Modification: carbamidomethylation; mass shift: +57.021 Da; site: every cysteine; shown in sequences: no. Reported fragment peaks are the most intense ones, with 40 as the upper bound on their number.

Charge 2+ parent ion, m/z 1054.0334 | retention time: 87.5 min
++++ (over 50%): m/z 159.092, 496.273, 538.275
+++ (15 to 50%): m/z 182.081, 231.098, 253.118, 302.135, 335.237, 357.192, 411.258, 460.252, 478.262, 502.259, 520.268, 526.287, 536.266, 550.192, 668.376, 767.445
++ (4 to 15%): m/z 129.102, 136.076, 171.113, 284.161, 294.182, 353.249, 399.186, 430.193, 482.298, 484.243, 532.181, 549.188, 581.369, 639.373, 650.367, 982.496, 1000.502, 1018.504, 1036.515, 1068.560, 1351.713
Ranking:
  AVWPTLVDINSLDSLTEAY (90%)
Matched intensity: 42%; Order taken from the database: A1-V2, P4-L6, D8-E17
Ion assignments: 159.092 -> imm W, 767.445 -> b7+, 182.081 -> y1+, 668.376 -> b6+, 411.258 -> int PTLV, 526.287 -> int PTLVD, 357.192 -> b3+, 253.118 -> y2+, 302.135 -> int TEA, 650.367 -> b6-H2O+, 171.113 -> b2+, 639.373 -> int PTLVDI, 136.076 -> imm Y, 430.193 -> int DINS

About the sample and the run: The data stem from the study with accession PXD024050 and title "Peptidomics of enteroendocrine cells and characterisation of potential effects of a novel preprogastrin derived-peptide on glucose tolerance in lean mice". Source organism: Mus musculus. FACS-sorted cells or tissue homogenised in 6 M guanidine HCl, 80% acetonitrile precipitation, HLB µElution SPE, reduction and alkylation; nano-flow LC-MS/MS on Q Exactive Plus, data-dependent acquisition, PEAKS identification. These are peptides measured without any protease digest.